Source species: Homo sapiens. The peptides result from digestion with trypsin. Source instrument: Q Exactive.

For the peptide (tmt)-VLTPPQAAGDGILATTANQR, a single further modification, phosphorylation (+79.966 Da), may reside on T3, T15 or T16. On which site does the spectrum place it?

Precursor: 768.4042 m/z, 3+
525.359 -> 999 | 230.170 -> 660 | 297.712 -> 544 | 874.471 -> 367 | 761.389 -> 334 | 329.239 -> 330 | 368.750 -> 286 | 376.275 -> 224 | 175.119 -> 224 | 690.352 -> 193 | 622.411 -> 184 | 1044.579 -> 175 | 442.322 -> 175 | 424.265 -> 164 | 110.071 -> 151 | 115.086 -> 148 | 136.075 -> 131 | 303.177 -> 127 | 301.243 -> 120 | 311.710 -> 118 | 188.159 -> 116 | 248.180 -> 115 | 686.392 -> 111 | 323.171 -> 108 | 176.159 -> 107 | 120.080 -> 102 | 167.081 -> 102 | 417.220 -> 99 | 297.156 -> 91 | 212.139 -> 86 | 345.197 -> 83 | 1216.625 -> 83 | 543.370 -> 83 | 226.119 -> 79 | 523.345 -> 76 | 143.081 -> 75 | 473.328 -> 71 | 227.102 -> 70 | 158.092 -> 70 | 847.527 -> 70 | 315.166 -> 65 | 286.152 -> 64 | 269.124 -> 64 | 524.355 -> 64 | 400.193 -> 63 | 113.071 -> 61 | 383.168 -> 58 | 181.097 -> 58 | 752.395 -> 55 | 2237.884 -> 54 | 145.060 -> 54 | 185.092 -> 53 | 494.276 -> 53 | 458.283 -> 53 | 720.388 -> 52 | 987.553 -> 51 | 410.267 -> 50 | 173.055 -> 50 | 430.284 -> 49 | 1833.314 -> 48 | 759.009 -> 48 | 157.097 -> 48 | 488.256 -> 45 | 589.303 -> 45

It is on T3, making the peptide (tmt)-VLT(ph)PPQAAGDGILATTANQR. The signal assigned to y6 at 690.352, y7 at 761.389 and y8 at 874.471 is compatible with T3 and not with T15. With the modification on T3 there is a fit to y6 at 690.352, y7 at 761.389 and y8 at 874.471; with it on T16 there is not.

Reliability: 0.99
Marked peaks: 525.359: b3-H3PO4, 230.170: whole tag, 874.471: y8, 761.389: y7, 329.239: b1, 175.119: y1, 690.352: y6, 622.411: b4-H3PO4, 1044.579: y10, 442.322: b2, 115.086: internal AA-CO, 303.177: y2, 301.243: a1, 323.171: internal PPQ, 417.220: y3, 297.156: internal PQA, 1216.625: y12, 226.119: internal PQ, 143.081: internal AA, 158.092: y1-NH3, 847.527: b6-H3PO4, 286.152: y2-NH3, 400.193: y3-NH3, 145.060: internal GD-CO, 720.388: b4, 987.553: y9, 173.055: internal GD, 488.256: y4, 589.303: y5